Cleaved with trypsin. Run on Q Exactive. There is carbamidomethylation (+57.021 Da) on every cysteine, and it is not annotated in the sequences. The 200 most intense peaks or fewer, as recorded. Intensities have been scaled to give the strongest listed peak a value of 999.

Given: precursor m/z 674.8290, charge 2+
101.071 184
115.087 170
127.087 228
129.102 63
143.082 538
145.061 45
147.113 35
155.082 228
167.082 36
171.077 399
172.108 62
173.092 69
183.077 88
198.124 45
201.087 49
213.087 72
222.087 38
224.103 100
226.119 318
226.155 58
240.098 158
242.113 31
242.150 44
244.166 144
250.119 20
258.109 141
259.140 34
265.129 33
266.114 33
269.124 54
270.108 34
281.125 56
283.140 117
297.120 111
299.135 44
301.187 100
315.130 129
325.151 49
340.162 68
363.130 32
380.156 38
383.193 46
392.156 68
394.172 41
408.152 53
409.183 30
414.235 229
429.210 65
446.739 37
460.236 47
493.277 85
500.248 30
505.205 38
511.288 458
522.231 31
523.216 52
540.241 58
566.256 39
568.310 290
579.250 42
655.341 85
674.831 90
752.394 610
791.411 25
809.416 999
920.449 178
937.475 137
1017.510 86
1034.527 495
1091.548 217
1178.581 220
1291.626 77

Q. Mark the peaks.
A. 147.113 y1+ +K, 244.166 y2+ +P, 301.187 y3+ +G, 414.235 y4+ +P(ox), 511.288 y5+ +P, 568.310 y6+ +G, 655.341 y7+ +S, 752.394 y8+ +P, 809.416 y9+ +G, 937.475 y10+ +Q, 1034.527 y11+ +P, 1091.548 y12+ +G, 1178.581 y13+ +S, 1291.626 y14+ +P(ox), 171.077 b2+ +GP(ox), 258.109 b3+ +S, 315.130 b4+ +G, 540.241 b6+ +PQ, 129.102 y1-H2O+, 226.155 y2-H2O+, 791.411 y9-H2O+, 920.449 y10-NH3+, 460.236 y10-H2O++, 1017.510 y11-NH3+, 240.098 b3-H2O+, 297.120 b4-H2O+, 394.172 b5-H2O+, 522.231 b6-H2O+, 523.216 b6-NH3+, 579.250 b7-H2O+, 143.082 a2+, 674.831 precursor++, 127.087 int GP-CO, 145.061 int SG, 155.082 int GP, 173.092 int P(ox)S-CO, 183.077 int P(ox)S-H2O, 198.124 int PQ-CO, 201.087 int P(ox)S, 224.103 int SGP-H2O, 226.119 int PQ, 242.113 int SGP, 283.140 int GPQ, 299.135 int GPSG, 325.151 int GPP(ox)G, 340.162 int GPQG, 101.071 Q immonium

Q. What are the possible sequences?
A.
* GP(ox)SGPQGPSGPP(ox)GPK - 0.90

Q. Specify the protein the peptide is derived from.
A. Collagen type I alpha 1 chain (COL1A1, A0A9L0RB71), residues 407 to 421.

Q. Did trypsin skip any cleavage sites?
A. No site was missed.

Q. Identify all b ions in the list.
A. b2, b3, b4 and b6.